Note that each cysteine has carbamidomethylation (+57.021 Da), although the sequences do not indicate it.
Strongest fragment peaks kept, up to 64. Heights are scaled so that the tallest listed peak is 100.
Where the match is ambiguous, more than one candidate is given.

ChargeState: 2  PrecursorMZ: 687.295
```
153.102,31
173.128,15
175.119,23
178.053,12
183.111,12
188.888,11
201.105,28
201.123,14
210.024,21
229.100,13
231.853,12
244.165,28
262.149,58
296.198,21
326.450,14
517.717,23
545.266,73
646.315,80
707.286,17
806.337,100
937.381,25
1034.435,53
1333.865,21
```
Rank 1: [-17.0265]-QEVPMCTGPESR, very high
Modified residues: cyclisation to pyroglutamate on the N-terminus
Formula: C55H88N16O21S2
Bond coverage: 7 of 11
Protein's organism: Homo sapiens
Order not shown by the fragments: Q1-V3, G8-E10
Interpreted peaks: 175.12 -> y1, 201.11 -> int PM-28, 229.10 -> int PM, 262.15 -> y2, 517.72 -> y9^2, 545.27 -> y5, 646.32 -> y6, 806.34 -> y7, 937.38 -> y8, 1034.44 -> y9

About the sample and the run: Organism of origin: Homo sapiens. Recorded for this sample: strain: HEK-293; material: cells; method: Q Exactive shotgun LC-MS/MS. The digesting enzyme was trypsin. Fragmentation = HCD.